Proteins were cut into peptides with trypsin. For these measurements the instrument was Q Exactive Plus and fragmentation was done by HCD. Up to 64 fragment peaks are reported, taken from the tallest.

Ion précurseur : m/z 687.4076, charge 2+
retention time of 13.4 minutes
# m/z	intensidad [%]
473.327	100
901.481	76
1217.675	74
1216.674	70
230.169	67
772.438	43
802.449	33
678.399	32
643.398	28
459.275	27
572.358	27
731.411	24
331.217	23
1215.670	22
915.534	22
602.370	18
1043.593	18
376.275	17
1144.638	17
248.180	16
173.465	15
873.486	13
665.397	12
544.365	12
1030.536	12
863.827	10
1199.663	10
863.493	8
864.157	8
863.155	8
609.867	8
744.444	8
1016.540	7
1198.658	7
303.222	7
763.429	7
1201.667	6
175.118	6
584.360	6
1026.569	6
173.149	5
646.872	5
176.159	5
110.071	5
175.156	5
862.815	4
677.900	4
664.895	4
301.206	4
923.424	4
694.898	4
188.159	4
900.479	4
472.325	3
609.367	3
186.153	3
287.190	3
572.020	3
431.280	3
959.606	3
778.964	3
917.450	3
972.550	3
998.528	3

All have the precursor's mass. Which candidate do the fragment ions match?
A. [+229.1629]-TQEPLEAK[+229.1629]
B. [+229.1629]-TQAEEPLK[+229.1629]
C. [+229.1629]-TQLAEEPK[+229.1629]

C - [+229.1629]-TQLAEEPK[+229.1629].

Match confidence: firm, 99%
Fragment ions: 376.275 [y1], 473.327 [y2], 602.370 [y3], 731.411 [y4], 802.449 [y5], 915.534 [y6], 1043.593 [y7], 331.217 [b1], 459.275 [b2], 572.358 [b3], 643.398 [b4], 772.438 [b5], 901.481 [b6], 998.528 [b7], 584.360 [y3-H2O], 1026.569 [y7-NH3], 303.222 [a1], 431.280 [a2], 544.365 [a3], 744.444 [a5], 873.486 [a6], 678.399 [parent-H2O++], 230.169 [whole tag]